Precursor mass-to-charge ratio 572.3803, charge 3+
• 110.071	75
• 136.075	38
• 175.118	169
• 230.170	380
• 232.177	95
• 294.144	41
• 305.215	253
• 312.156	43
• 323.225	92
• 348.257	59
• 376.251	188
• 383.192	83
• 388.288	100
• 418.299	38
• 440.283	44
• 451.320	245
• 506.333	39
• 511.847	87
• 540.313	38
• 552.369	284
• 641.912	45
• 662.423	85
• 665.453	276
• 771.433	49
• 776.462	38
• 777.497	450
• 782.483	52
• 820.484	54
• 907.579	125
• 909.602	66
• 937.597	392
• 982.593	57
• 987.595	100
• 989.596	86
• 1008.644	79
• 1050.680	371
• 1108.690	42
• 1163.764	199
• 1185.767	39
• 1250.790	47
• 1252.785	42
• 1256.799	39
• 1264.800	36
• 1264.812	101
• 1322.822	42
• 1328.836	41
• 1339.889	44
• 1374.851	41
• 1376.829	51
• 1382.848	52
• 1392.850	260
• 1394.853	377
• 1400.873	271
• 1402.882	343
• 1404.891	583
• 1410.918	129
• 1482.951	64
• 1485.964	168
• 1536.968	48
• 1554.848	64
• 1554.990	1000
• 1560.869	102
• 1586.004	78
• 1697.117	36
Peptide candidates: {"[+304.2071]-AK[+304.2071]ELLTK[+304.2071]": "about even", "[+304.2071]-AK[+304.2071]EILTK[+304.2071]": "about even"}
Marked peaks for the first candidate: 305.215: cleaved tag, 348.257: a1, 376.251: b1, 451.320: y1, 552.369: y2, 665.453: y3, 907.579: y5, 909.602: a3, 937.597: b3, 1050.680: b4, 1163.764: b5, 1264.812: b6, 1339.889: y6

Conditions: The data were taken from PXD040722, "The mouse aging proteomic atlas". Organism(s): Mus musculus. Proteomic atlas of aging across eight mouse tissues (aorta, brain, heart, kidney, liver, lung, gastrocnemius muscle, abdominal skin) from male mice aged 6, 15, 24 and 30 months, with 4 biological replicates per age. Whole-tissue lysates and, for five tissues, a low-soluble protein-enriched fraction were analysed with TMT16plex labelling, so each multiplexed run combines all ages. Experimental condition: strain: C57BL/6J; genotype: wild type; mixed in run: ages 6, 15, 24 and 30 months. Protease: trypsin. Measurements were performed with Orbitrap Fusion Lumos as the instrument.